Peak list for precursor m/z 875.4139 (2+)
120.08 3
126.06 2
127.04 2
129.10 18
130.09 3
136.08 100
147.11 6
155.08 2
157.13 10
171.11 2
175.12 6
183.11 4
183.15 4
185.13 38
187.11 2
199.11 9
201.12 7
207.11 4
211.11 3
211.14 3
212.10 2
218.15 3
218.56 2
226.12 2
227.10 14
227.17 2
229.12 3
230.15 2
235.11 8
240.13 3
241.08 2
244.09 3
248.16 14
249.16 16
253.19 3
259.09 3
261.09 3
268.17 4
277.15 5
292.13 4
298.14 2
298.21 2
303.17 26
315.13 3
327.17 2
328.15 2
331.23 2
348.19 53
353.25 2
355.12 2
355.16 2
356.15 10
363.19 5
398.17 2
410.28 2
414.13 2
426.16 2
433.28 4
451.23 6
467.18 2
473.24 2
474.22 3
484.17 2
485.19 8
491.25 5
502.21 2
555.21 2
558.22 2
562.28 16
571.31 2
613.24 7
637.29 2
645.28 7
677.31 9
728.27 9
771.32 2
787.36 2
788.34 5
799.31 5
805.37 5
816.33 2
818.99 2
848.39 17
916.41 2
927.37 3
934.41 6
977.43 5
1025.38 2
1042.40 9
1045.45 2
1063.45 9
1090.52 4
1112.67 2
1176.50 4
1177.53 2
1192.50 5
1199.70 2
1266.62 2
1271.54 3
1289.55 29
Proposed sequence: IAYLPEEEQDAQDTK
Confidence in the match: 99%
Explained intensity: 70%; Precursor neutral mass: 1748.813 Da; Termini: one end was not made by the enzyme; Residues whose order the peaks leave open: I1-A2
Interpreted peaks:
y1 147.11
y2 248.16
y3 363.19
y4 491.25
y5 562.28
y6 677.31
y7 805.37
y8 934.41
y9 1063.45
y10 1192.50
y11 1289.55
y11++ 645.28
b2 185.13
b3 348.19
y1-H2O 129.10
y1-NH3 130.09
y2-H2O 230.15
y4-H2O 473.24
y4-NH3 474.22
y7-H2O 787.36
y7-NH3 788.34
y8-H2O 916.41
y9-H2O 1045.45
y11-H2O 1271.54
a2 157.13
int(LP-CO) 183.15
int(PE-CO) 199.11
int(AY-CO) 207.11
int(LP) 211.14
int(PE) 227.10
int(AY) 235.11
int(EE-H2O) 241.08
int(QD) 244.09
int(YL-CO) 249.16
int(EE) 259.09
int(YL) 277.15
int(QDA) 315.13
int(PEE) 356.15
int(PEEE) 485.19
int(PEEEQ) 613.24
int(PEEEQD) 728.27
Y immonium 136.08

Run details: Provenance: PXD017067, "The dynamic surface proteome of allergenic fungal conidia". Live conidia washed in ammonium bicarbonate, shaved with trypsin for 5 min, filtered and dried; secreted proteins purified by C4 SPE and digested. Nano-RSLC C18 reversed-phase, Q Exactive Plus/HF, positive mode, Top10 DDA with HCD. Experimental condition: organism: Alternaria alternata; material: resting conidia. Proteins were cut into peptides with trypsin.